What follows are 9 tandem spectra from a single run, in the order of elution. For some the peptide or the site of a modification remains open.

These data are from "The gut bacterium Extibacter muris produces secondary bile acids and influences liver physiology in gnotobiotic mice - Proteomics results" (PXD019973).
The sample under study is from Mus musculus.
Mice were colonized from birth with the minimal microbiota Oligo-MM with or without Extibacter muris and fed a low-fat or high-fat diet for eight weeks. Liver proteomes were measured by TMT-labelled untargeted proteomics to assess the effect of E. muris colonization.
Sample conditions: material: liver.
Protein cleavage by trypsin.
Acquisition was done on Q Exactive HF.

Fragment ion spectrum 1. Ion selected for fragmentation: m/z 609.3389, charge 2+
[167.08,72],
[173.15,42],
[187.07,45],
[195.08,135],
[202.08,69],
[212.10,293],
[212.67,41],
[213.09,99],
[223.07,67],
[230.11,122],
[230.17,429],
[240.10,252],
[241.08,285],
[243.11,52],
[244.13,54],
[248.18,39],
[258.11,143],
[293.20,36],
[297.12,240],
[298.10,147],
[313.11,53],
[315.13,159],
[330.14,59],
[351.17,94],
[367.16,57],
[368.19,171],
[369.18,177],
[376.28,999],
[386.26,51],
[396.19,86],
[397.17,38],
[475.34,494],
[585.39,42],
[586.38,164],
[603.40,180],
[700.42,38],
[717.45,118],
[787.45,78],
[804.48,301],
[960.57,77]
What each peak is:
mz,ion
376.28,y1
475.34,y2
603.40,y3
717.45,y4
804.48,y5
960.57,y7
258.11,b2
315.13,b3
585.39,y3-H2O
586.38,y3-NH3
700.42,y4-NH3
787.45,y5-NH3
240.10,b2-H2O
241.08,b2-NH3
297.12,b3-H2O
298.10,b3-NH3
396.19,b4-H2O
397.17,b4-NH3
230.11,a2
187.07,EG internal
202.08,SN internal
243.11,NQ internal
244.13,GVS internal
330.14,SNQ internal
230.17,cleaved tag
Candidate sequences:
* QEGVSNQVK(tmt) (0.99)

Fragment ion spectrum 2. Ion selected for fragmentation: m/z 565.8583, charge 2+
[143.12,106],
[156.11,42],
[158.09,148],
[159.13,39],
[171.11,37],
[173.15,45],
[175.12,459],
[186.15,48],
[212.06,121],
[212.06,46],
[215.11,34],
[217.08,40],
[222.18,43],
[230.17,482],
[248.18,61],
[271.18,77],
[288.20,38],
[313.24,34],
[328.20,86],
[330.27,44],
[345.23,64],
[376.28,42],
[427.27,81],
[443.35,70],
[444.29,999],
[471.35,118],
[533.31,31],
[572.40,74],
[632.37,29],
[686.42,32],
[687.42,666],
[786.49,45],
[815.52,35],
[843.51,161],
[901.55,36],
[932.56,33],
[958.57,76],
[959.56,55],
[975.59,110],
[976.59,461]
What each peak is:
mz,ion
175.12,y1
288.20,y2
345.23,y3
444.29,y4
471.35,b2
572.40,b3
687.42,b4
786.49,b5
843.51,b6
158.09,y1-NH3
271.18,y2-NH3
328.20,y3-NH3
427.27,y4-NH3
330.27,a1
443.35,a2
815.52,a6
143.12,GI-CO internal
171.11,GI internal
217.08,TD internal
230.17,cleaved tag
Candidate sequences:
* (tmt)-KLTDVGIR (0.75)
* K(tmt)LTDVGIR (0.15)

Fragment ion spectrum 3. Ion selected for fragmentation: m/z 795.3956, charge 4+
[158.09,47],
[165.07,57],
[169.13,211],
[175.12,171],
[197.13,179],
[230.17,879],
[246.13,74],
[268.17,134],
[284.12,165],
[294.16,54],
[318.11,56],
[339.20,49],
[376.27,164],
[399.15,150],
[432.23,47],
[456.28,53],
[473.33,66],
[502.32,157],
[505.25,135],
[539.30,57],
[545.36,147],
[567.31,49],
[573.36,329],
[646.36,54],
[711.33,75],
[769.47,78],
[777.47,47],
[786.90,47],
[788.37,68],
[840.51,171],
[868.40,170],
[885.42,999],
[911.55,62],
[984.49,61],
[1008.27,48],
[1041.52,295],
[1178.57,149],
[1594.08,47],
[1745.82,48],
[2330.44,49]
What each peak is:
mz,ion
175.12,y1
505.25,y4
788.37,y7
885.42,y8
984.49,y9
1041.52,y10
1178.57,y11
573.36,b4
769.47,b6
840.51,b7
911.55,b8
456.28,b8^2
158.09,y1-NH3
868.40,y8-NH3
545.36,a4
169.13,PV-CO internal
197.13,PV internal
268.17,PVA internal
284.12,GPE internal
294.16,HGV internal
339.20,PVAA internal
399.15,PEGD internal
502.32,SGK(tmt) internal
230.17,cleaved tag
Candidate sequences:
* ASGK(tmt)PVAATM(ox)C(cam)IGPEGDLHGVPPGEC(cam)AVR (0.75)
* ASGK(tmt)PVAATMC(cam)IGP(ox)EGDLHGVPPGEC(cam)AVR (0.15)

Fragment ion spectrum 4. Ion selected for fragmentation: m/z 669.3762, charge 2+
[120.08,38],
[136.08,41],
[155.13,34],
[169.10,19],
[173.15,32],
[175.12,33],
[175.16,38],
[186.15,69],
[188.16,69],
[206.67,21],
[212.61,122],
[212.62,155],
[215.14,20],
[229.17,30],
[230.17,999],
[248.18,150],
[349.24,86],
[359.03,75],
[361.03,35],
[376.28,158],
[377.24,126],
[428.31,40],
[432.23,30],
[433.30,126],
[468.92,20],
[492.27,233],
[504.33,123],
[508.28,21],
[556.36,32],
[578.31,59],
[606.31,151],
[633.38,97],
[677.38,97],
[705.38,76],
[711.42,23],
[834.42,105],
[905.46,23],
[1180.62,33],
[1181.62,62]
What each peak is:
mz,ion
376.28,y1
433.30,y2
504.33,y3
633.38,y4
377.24,b1
492.27,b2
606.31,b3
705.38,b4
834.42,b5
905.46,b6
349.24,a1
578.31,a3
677.38,a4
120.08,Imm-F
230.17,cleaved tag
Candidate sequences:
* (tmt)-FN(deam)NVEAGK(tmt) (0.98)

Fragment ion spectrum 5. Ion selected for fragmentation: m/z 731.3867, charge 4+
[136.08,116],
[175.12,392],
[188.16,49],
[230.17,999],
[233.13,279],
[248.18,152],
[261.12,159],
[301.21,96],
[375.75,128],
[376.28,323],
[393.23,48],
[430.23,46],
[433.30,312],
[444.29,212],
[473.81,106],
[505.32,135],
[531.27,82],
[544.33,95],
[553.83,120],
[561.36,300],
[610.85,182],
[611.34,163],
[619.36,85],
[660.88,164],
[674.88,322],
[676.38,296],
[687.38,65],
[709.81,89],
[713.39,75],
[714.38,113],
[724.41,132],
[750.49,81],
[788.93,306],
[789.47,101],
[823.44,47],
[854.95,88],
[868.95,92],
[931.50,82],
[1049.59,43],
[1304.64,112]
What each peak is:
mz,ion
376.28,y1
433.30,y2
561.36,y3
676.38,y4
789.47,y5
1049.59,y7
393.23,b1
750.49,b2
375.75,b2^2
473.81,b4^2
553.83,b5^2
610.85,b6^2
674.88,b7^2
724.41,b8^2
788.93,b9^2
868.95,b10^2
544.33,y3-NH3
233.13,PY-CO internal
261.12,PY internal
136.08,Imm-Y
230.17,cleaved tag
Candidate sequences:
* (tmt)-YK(tmt)PVC(cam)NQVEC(cam)HPYLN(deam)QGK(tmt) (0.99)

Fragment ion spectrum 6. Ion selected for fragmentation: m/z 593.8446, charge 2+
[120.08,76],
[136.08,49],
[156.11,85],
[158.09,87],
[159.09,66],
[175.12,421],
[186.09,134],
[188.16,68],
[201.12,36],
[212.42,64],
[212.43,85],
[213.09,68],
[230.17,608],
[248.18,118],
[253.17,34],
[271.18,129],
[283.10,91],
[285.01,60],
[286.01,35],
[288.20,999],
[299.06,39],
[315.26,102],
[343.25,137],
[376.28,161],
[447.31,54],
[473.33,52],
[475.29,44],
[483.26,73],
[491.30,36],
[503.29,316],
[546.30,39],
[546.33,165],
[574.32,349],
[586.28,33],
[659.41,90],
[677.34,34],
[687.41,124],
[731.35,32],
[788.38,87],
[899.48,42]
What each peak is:
mz,ion
175.12,y1
288.20,y2
343.25,b1
503.29,b2
574.32,b3
687.41,b4
899.48,b6
158.09,y1-NH3
271.18,y2-NH3
483.26,y4-NH3
315.26,a1
475.29,a2
546.33,a3
659.41,a4
213.09,PN(deam) internal
230.17,cleaved tag
Candidate sequences:
* (tmt)-LC(cam)AIPN(deam)LR (0.99)

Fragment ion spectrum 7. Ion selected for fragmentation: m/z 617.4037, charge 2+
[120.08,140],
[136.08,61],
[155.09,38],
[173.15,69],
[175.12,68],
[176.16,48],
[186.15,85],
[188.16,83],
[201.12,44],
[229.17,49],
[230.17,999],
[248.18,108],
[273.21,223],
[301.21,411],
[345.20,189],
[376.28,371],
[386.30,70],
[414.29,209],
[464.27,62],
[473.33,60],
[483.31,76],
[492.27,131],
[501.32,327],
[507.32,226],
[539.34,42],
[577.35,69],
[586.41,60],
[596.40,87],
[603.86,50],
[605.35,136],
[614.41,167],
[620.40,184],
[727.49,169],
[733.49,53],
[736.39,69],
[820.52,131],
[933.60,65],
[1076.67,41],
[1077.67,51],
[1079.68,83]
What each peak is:
mz,ion
376.28,y1
507.32,y2
620.40,y3
733.49,y4
820.52,y5
933.60,y6
301.21,b1
414.29,b2
501.32,b3
614.41,b4
727.49,b5
483.31,b3-H2O
596.40,b4-H2O
273.21,a1
386.30,a2
473.33,a3
586.41,a4
201.12,IS internal
230.17,cleaved tag
Candidate sequences:
* (tmt)-AISILMK(tmt) (0.99)

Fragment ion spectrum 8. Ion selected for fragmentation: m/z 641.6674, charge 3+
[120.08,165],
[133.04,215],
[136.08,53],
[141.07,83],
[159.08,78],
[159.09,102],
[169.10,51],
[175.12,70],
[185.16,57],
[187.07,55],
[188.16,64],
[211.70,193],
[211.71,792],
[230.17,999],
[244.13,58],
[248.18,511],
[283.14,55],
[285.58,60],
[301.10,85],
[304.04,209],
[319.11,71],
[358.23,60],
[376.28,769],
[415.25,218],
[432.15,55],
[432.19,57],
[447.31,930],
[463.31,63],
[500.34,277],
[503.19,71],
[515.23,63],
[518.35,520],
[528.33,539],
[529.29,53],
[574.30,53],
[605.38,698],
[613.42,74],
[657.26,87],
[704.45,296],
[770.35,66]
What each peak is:
mz,ion
376.28,y1
447.31,y2
518.35,y3
605.38,y4
704.45,y5
187.07,b2
432.15,b5
503.19,b6
500.34,y3-H2O
657.26,b8-H2O
770.35,b9-H2O
159.08,a2
244.13,AAT internal
301.10,C(cam)SA-H2O internal
319.11,C(cam)SA internal
432.19,IC(cam)SA internal
133.04,Imm-C(cam)
230.17,cleaved tag
Candidate sequences:
* ADMGGAATIC(cam)SAIVSAAK(tmt) (0.90)

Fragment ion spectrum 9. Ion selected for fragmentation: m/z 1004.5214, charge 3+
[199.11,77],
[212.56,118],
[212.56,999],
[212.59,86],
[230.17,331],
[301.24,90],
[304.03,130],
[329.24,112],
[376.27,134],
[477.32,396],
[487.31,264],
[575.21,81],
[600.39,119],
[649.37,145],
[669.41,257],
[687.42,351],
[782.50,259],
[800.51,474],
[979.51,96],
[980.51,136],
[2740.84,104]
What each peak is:
mz,ion
376.27,y1
487.31,b3
600.39,b4
687.42,b5
669.41,b5-H2O
230.17,cleaved tag
Candidate sequences:
* (tmt)-LSGLSSSTSWEEVN(deam)C(cam)AVQDVVRK(tmt) isolated at M+1 (0.35)
* (tmt)-LSGLSSSTSWEEVNC(cam)AVQ(deam)DVVRK(tmt) isolated at M+1 (0.15)
* (tmt)-LSGLSSSTSWEEVNC(cam)AVQDVVRK(tmt) isolated at M+2 (0.05)